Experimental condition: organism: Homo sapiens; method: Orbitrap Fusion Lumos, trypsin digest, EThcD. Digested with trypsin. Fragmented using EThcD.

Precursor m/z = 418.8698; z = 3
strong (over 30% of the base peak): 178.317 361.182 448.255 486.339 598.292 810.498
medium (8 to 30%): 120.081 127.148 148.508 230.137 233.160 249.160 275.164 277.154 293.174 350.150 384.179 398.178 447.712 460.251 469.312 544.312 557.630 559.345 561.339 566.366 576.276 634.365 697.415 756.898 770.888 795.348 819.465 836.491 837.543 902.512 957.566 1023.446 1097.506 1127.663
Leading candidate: SKFMDWVDAR - 99%
PTMs: none; Chemical formula: C56H83N15O16S; Calculated mass: 1253.5863 Da; Error: +1.0 ppm; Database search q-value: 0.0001; Measured neutral mass: 1253.588 Da
Peak identities:
361.182  y(3)
460.251  y(4)
230.137  z(2)
1023.446  z(8)
576.276  z(9) 2+
795.348  b(6)
398.178  b(6) 2+
447.712  b(7) 2+
233.160  c(2)
1097.506  c(9)
120.081  immonium F